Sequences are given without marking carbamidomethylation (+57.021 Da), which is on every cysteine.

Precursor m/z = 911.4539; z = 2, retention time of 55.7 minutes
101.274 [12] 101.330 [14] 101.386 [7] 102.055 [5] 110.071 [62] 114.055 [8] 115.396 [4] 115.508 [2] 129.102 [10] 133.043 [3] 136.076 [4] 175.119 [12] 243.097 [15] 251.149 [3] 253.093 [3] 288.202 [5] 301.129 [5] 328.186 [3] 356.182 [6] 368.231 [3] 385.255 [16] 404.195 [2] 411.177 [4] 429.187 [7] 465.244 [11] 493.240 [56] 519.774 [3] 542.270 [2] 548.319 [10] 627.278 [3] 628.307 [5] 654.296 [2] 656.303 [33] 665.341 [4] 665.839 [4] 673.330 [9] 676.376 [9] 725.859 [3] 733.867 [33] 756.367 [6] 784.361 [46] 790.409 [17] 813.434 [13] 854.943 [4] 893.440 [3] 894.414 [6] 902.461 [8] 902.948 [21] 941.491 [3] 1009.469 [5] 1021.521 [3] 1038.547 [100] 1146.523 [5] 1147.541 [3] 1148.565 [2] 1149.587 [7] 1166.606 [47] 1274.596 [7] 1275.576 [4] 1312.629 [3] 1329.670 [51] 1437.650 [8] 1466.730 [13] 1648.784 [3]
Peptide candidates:
- [Acetyl]-AELHYQPQHQYPLR 99%
Theoretical neutral mass: 1820.8958 Da
Mass error: -1.4 ppm
Share of listed intensity explained: 86%
Cleavages seen: 13 of 13
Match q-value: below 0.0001
Residues the ladder does not order: none
Fragment assignments: 102.055: imm E, 110.071: imm H, 114.055: b_1, 136.076: imm Y, 175.119: y_1, 243.097: b_2, 251.149: internal LH, 288.202: y_2, 301.129: internal HY, 328.186: a_3, 356.182: b_3, 368.231: y_3-NH3, 385.255: y_3, 429.187: internal HYQ, 465.244: a_4, 493.240: b_4, 519.774: y_8++, 542.270: internal LHYQ, 548.319: y_4, 628.307: a_5, 654.296: internal PQHQY, 656.303: b_5, 665.341: y_10++, 665.839: y_10++ iso1, 676.376: y_5, 733.867: y_11++, 756.367: a_6, 784.361: b_6, 790.409: y_12++, 813.434: y_6, 902.948: prec-NH3++, 941.491: y_7, 1009.469: b_8, 1021.521: y_8-NH3, 1038.547: y_8, 1146.523: b_9, 1149.587: y_9-NH3, 1166.606: y_9, 1274.596: b_10, 1312.629: y_10-NH3, 1329.670: y_10, 1437.650: b_11, 1466.730: y_11

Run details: Sample conditions: material: tempeh; extract: SDS lysate, S-Trap tryptic peptides. Protein cleavage by trypsin. Precursors were fragmented using HCD; instrument: Orbitrap Exploris 480.